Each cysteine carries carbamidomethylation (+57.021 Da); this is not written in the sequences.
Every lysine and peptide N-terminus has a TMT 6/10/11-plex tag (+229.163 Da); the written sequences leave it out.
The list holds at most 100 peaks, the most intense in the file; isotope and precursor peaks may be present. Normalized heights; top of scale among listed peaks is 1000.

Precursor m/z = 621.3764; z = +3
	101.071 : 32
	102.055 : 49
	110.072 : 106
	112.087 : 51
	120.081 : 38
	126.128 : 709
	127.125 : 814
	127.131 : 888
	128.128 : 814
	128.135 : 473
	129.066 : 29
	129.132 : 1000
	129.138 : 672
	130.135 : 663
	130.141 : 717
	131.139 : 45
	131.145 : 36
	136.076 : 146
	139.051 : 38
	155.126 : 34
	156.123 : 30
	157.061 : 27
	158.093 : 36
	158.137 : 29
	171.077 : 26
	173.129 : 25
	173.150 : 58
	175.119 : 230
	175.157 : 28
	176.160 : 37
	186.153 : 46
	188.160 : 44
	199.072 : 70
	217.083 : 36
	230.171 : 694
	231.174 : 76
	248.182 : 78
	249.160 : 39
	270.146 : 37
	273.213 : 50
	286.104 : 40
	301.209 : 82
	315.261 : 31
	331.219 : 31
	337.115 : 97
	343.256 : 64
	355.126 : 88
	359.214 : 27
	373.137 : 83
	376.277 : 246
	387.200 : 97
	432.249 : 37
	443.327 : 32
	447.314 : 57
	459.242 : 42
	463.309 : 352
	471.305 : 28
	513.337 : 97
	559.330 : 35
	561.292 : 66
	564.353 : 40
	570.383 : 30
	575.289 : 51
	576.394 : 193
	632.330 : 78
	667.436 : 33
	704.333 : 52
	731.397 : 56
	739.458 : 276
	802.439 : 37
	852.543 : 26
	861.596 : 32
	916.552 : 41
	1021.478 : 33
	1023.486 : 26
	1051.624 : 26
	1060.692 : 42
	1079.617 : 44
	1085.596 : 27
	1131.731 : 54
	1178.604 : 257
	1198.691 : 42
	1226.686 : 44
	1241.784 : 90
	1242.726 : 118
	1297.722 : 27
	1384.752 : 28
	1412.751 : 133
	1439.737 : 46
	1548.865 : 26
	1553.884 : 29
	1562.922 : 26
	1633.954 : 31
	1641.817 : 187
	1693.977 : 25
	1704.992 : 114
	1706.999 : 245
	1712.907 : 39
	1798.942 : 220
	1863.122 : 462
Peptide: AMEAVAAQGKAK (prob. 0.90)
Chemical formula: C73[13C]12H147N18[15N]3O22S
Calculated mass: 1861.1064 Da
Error: +0.5 ppm
Share of listed intensity explained: 61%
Cleavages seen: 9 of 11
Order not shown by the fragments: A7-Q8, G9-K10
Labelled peaks:
- 101.07: Imm-Q
- 102.06: Imm-E
- 126.13: reporter ion
- 127.13: reporter ion
- 127.13: reporter ion
- 128.13: reporter ion
- 128.14: reporter ion
- 129.13: reporter ion
- 129.14: reporter ion
- 130.14: reporter ion
- 130.14: reporter ion
- 131.14: reporter ion
- 131.15: reporter ion
- 230.17: intact tag
- 231.17: intact tag M+1
- 273.21: a1
- 301.21: b1
- 376.28: y1
- 432.25: b2
- 447.31: y2
- 561.29: b3
- 632.33: b4
- 731.40: b5
- 802.44: b6
- 861.60: y4
- 1060.69: y6
- 1131.73: y7

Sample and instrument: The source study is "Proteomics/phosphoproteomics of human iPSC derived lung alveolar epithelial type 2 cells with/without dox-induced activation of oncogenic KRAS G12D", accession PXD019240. Taxon: Homo sapiens. The sample: strain: iPSC line with NKX2-1 GFP and SFTPC tdTomato reporters; material: iPSC-derived alveolar epithelial type 2 cells; genotype: doxycycline-inducible KRAS G12D in AAVS1; extract: whole proteome; tmt mix: doxycycline vs vehicle. The peptides come from proteins digested with trypsin. The experiment used Q Exactive HF-X as its mass spectrometer. Charge deconvolution was applied to those fragments whose charge was readable.